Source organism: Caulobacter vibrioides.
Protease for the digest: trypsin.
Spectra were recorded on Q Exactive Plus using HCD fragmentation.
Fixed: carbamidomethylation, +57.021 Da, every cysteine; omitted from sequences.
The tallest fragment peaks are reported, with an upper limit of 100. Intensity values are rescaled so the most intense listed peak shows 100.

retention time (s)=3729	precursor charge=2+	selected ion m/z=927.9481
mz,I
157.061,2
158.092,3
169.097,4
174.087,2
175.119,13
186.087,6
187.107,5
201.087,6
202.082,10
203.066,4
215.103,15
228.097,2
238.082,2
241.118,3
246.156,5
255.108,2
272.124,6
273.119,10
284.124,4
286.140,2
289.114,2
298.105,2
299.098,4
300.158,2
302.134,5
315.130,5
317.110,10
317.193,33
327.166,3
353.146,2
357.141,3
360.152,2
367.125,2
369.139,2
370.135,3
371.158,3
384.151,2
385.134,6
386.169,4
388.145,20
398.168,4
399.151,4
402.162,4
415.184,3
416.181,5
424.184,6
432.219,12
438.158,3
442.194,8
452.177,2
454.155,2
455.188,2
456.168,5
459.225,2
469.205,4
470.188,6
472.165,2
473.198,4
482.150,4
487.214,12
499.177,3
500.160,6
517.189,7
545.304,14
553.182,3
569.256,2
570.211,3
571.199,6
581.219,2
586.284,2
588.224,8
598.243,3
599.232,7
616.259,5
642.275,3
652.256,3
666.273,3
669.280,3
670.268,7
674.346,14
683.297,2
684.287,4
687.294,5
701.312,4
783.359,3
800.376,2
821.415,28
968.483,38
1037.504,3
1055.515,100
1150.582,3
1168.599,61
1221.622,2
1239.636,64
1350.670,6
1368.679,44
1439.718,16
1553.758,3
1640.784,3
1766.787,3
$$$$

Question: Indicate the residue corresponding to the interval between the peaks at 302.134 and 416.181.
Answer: The match is asparagine (N): gap 114.047, residue mass 114.043.

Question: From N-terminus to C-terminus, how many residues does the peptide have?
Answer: Residue count: 17.

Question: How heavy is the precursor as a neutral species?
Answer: With 1.00728 as the proton mass, (m/z − 1.00728) × 2 = 1853.882 Da.

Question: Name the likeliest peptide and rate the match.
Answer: VDSNAEALSFFELDAAR, firm

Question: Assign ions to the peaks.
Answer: 1055.515: y9, 1239.636: y11, 1168.599: y10, 1368.679: y12, 968.483: y8, 317.193: y3, 821.415: y7, 388.145: internal DSNA, 1439.718: y13, 215.103: b2, 545.304: y5, 674.346: y6, 175.119: y1, 487.214: b5, 432.219: y4, 273.119: internal SNA, 202.082: internal SN, 317.110: internal DSN, 670.268: b7-NH3, 599.232: b6-NH3, 186.087: internal NA, 272.124: internal AEA, 1350.670: y12-H2O, 424.184: internal FFE, 201.087: internal AE, 470.188: b5-NH3, 187.107: a2, 302.134: b3, 687.294: b7, 246.156: y2, 315.130: internal NAE, 616.259: b6, 416.181: b4, 398.168: b4-H2O, 399.151: b4-NH3, 402.162: internal SNAE, 386.169: internal NAEA, 469.205: b5-H2O, 299.098: internal DSN-H2O, 203.066: internal DS, 284.124: b3-H2O, 669.280: b7-H2O, 1553.758: y14, 158.092: y1-NH3, 1640.784: y15, 1150.582: y10-H2O, 1037.504: y9-H2O, 783.359: b8-NH3, 598.243: b6-H2O, 1221.622: y11-H2O, 800.376: b8, 174.087: internal SN-CO, 255.108: internal SNA-H2O

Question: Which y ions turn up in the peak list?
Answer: y1, y2, y3, y4, y5, y6, y7, y8, y9, y10, y11, y12, y13, y14 and y15.

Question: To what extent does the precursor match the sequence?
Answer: Using the theoretical m/z of 927.9471, one obtains an error of +1.1 ppm.

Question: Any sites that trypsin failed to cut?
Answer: There are none.